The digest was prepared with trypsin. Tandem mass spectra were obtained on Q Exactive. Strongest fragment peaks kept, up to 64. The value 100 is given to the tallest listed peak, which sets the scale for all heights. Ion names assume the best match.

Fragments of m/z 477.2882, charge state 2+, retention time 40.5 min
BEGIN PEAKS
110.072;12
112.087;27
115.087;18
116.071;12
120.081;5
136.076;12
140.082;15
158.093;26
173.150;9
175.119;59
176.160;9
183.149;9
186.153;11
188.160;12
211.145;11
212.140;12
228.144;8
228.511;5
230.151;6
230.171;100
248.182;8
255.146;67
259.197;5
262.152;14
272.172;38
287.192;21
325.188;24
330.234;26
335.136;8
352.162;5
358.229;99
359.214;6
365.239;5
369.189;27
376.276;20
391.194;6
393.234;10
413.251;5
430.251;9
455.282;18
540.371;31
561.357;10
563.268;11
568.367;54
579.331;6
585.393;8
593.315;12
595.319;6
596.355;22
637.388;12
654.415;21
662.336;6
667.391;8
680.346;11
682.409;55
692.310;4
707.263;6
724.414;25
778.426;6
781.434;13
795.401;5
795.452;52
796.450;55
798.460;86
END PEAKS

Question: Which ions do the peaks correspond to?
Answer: 175.119 -> y1, 272.172 -> y2, 596.355 -> y5, 667.391 -> y6, 287.192 -> b1, 358.229 -> b2, 455.282 -> b3, 568.367 -> b4, 682.409 -> b5, 158.093 -> y1-NH3, 255.146 -> y2-NH3, 369.189 -> y3-NH3, 579.331 -> y5-NH3, 259.197 -> a1, 330.234 -> a2, 540.371 -> a4, 654.415 -> a5, 183.149 -> PL-CO internal, 211.145 -> PL internal, 325.188 -> PLN internal, 112.087 -> imm R-NH3, 230.171 -> intact tag

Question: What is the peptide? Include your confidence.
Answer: (+229.16)-GAPLNPR
Certainty: 99%
Also possible: none close